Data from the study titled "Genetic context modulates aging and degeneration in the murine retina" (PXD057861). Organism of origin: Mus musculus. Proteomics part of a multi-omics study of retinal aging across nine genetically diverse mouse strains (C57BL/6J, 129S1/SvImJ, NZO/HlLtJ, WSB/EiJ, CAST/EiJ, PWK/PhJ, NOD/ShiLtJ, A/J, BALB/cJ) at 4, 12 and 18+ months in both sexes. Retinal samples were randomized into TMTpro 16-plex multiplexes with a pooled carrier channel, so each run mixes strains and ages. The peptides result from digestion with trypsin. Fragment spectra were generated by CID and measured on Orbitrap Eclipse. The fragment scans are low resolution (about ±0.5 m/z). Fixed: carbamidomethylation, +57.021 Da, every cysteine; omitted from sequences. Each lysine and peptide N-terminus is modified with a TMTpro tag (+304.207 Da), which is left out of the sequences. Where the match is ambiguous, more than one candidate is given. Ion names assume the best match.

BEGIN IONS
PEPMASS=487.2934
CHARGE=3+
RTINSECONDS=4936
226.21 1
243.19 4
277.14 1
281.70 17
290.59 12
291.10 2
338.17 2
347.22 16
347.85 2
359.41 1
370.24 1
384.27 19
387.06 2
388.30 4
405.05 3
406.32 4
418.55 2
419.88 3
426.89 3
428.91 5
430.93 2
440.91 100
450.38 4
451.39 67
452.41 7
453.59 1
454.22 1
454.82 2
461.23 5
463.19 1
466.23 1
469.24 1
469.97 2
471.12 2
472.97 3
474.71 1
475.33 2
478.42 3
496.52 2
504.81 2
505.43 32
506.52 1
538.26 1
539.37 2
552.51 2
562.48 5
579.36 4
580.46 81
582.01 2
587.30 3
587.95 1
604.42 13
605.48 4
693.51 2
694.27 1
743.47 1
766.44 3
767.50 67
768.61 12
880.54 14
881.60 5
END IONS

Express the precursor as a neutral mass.
(m/z − 1.00728) × 3 = 1458.858 Da.

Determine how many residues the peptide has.
Residues: 7.

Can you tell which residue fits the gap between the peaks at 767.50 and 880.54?
It works out to 113.04, which fits leucine or isoleucine (L/I) (residue mass 113.08).

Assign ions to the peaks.
440.91 b_5 2+
580.46 y_2
451.39 y_1
767.50 b_4
505.43 b_6 2+
384.27 b_4 2+
347.22 y_3 2+
880.54 b_5
604.42 b_3
768.61 b_4 13C
290.59 y_2 2+
452.41 y_1 13C
428.91 y_4 2+
562.48 y_2-H2O
881.60 b_5 13C
605.48 b_3 13C
419.88 y_4-H2O 2+
693.51 y_3

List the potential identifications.
IGEYLEK, fairly high, 85%; or other, very low, 15%

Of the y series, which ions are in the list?
y1, y2, y3 and y4.